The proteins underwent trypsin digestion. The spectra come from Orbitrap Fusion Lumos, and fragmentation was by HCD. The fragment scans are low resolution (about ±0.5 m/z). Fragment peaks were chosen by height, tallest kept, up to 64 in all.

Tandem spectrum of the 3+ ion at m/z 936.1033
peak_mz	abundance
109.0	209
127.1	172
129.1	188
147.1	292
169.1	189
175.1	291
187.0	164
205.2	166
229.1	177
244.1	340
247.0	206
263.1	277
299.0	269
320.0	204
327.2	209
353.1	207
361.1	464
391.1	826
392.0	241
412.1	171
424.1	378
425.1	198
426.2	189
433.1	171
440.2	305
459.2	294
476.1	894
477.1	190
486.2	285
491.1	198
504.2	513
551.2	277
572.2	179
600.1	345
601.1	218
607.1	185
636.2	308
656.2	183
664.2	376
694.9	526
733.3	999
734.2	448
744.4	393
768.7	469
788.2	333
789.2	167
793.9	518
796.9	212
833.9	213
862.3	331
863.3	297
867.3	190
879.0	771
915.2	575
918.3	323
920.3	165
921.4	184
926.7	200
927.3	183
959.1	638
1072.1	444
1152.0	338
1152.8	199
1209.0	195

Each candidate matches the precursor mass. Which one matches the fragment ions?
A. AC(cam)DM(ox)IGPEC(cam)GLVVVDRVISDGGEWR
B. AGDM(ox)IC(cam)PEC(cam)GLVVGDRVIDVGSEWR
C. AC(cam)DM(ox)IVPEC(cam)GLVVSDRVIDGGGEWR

The answer is AGDM(ox)IC(cam)PEC(cam)GLVVGDRVIDVGSEWR, option B.

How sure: 0.99
Peak labels:
ion	m/z
b2	129.1
y1	175.1
b3	244.1
y2	361.1
b4	391.1
b4 isotope	392.0
b5-H2O	486.2
b5	504.2
b6	664.2
y12^2+	694.9
y6	733.3
y6 isotope	734.2
y13^2+	744.4
y20^3+	768.7
y14^2+	793.9
y16^2+	879.0
y17^2+	959.1
y19^2+	1072.1
y20^2+	1152.0
y21^2+	1209.0